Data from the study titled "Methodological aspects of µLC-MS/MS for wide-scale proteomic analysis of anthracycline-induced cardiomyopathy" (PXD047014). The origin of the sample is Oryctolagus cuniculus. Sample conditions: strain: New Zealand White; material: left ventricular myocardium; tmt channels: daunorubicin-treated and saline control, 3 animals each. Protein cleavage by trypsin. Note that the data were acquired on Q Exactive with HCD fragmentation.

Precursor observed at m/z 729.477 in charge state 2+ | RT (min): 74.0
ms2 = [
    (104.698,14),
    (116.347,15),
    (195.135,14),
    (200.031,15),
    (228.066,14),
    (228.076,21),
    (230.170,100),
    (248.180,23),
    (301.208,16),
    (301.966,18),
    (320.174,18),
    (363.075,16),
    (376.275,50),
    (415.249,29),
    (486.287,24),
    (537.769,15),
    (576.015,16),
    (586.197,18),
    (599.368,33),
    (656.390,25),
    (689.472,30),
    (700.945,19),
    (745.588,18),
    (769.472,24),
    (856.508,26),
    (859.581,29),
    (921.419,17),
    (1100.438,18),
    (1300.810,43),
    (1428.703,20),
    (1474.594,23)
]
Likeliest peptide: [+229.1629]-ANAIGISLIK[+229.1629] (near certain)
Modifications: a TMT 6/10/11-plex tag on the N-terminus and a TMT 6/10/11-plex tag on K10
Chemical formula: C61[13C]8H122N14[15N]2O17
Calculated monoisotopic mass: 1456.9383 Da
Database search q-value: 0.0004
Source protein: Glycerol-3-phosphate dehydrogenase [NAD(+)], cytoplasmic (GPD1, P08507)
Residues: 111-120
Species: Oryctolagus cuniculus
Measured neutral mass: 1456.939 Da
Residues the ladder does not order: none
Interpreted peaks:
230.170 intact tag
301.208 b1
376.275 y1
415.249 b2
486.287 b3
599.368 b4
656.390 b5
689.472 y4
769.472 b6
856.508 b7
859.581 y6